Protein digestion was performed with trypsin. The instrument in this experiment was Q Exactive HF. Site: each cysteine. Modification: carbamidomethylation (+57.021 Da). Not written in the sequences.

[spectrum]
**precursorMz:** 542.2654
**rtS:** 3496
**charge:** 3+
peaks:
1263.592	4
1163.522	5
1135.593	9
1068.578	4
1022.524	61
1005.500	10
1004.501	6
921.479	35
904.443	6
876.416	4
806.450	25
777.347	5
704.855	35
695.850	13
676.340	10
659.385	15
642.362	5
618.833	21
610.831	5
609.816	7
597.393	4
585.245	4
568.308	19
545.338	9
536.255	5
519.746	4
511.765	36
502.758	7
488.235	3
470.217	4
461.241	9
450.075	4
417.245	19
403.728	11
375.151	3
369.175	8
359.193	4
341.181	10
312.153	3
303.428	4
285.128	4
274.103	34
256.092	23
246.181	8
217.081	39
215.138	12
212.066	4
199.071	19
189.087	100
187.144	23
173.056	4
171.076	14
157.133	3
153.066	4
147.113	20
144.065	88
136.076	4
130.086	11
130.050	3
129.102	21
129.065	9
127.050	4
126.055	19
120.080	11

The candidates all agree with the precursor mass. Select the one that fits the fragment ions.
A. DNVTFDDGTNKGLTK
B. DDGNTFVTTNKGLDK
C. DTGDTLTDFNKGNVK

C.

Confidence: 99%
Fragment annotation: 147.113 = y_1+, 246.181 = y_2+, 417.245 = y_4+, 545.338 = y_5+, 659.385 = y_6+, 806.450 = y_7+, 403.728 = y_7++, 921.479 = y_8+, 461.241 = y_8++, 1022.524 = y_9+, 511.765 = y_9++, 568.308 = y_10++, 618.833 = y_11++, 676.340 = y_12++, 704.855 = y_13++, 217.081 = b_2+, 274.103 = b_3+, 129.102 = y_1-H2O+, 130.086 = y_1-NH3+, 642.362 = y_6-NH3+, 904.443 = y_8-NH3+, 1005.500 = y_9-NH3+, 502.758 = y_9-H2O++, 695.850 = y_13-H2O++, 199.071 = b_2-H2O+, 256.092 = b_3-H2O+, 585.245 = b_6-H2O+, 189.087 = a_2+, 536.255 = prec-H2O+++, 173.056 = int GD, 187.144 = int TL-CO, 215.138 = int TL, 375.151 = int TGDT, 120.080 = Imm-F